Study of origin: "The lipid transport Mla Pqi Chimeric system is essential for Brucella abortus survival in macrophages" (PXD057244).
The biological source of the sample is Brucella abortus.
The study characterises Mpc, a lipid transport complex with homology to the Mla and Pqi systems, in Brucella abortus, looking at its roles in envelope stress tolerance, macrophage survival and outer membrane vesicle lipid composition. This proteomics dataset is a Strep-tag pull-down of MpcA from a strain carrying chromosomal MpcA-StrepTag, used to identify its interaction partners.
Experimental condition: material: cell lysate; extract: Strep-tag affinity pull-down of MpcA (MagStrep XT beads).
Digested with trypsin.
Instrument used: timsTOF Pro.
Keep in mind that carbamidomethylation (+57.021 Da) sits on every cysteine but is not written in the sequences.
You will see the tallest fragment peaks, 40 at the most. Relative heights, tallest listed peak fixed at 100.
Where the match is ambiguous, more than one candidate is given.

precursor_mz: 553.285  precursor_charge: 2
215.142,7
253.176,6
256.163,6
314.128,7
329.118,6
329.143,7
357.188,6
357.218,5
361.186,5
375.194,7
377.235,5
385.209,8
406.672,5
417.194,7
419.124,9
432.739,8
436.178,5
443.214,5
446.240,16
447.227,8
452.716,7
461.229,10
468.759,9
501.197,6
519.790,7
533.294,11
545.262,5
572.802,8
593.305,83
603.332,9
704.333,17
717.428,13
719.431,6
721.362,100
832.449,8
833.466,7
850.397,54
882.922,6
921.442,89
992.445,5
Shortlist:
  ALAEQFAEAR	0.99
Theoretical neutral mass: 1104.5564 Da
Backbone bonds with an ion: 6 of 9
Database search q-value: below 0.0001
From protein: Malonyl CoA-acyl carrier protein transacylase (fabD, Q57ER0)
Species: Brucella abortus
Observed mass: 1104.555 Da
Order taken from the database: A1-L2, E8-R10
Labelled peaks: 375.194 [y3] | 446.240 [y4] | 593.305 [y5] | 721.362 [y6] | 361.186 [y6^2] | 850.397 [y7] | 921.442 [y8] | 461.229 [y8^2] | 256.163 [b3] | 385.209 [b4] | 357.188 [y3-H2O] | 704.333 [y6-NH3] | 417.194 [y7-NH3^2] | 452.716 [y8-NH3^2] | 329.143 [internal AEQ]